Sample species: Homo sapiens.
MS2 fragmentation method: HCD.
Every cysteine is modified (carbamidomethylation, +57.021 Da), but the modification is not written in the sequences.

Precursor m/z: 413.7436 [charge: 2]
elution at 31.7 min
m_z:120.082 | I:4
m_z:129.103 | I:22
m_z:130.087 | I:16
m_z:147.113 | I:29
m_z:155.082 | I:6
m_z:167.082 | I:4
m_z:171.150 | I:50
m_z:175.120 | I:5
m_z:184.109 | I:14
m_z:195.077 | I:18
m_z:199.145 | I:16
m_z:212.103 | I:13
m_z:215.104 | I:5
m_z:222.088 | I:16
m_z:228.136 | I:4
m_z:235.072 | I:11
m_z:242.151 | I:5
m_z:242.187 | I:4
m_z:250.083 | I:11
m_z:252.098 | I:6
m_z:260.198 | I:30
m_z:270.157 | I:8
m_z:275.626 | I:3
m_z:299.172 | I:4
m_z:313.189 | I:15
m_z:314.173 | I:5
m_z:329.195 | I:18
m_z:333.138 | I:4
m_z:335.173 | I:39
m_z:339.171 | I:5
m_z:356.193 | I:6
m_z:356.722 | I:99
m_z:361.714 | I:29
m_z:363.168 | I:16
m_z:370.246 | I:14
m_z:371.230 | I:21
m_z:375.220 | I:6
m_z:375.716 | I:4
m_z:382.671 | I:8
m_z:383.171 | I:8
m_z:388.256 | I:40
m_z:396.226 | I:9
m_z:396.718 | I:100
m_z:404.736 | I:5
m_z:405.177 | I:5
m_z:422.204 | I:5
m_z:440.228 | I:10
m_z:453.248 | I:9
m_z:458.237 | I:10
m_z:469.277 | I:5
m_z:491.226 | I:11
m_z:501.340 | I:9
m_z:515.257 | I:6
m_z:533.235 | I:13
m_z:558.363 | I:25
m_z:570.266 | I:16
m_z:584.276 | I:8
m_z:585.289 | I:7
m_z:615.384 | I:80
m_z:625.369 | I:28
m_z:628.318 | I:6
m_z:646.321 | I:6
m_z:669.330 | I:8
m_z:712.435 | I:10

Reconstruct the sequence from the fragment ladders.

Precursor neutral mass is 825.473 Da (m/z 413.7436, charge state 2+).

With water plus a proton (19.018) as the starting point, the y ladder from the C-terminus reads:
y1 147.113: +128.095 = K
y2 260.198: +113.085 = L/I
y3 388.256: +128.058 = Q
y4 501.340: +113.084 = L/I
y5 558.363: +57.023 = G
y6 615.384: +57.021 = G
y7 712.435: +97.051 = P
What remains between the final y ion and the whole peptide (MH+)? 114.04 = N

The matched peptide is NPGGLQLK, calculated mass 825.471 Da. Telling L from I takes more than these masses.

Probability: 0.99
Fragment ions: [(147.113, "y1"), (260.198, "y2"), (388.256, "y3"), (501.340, "y4"), (558.363, "y5"), (615.384, "y6"), (712.435, "y7"), (356.722, "y7 2+"), (212.103, "b2"), (129.103, "y1-H2O"), (130.087, "y1-NH3"), (242.187, "y2-H2O"), (370.246, "y3-H2O"), (371.230, "y3-NH3"), (195.077, "b2-NH3"), (252.098, "b3-NH3"), (422.204, "b5-NH3"), (184.109, "a2"), (404.736, "precursor-H2O 2+"), (155.082, "int. PG"), (228.136, "int. GGL"), (242.151, "int. LQ"), (299.172, "int. GLQ"), (356.193, "int. GGLQ"), (453.248, "int. PGGLQ")]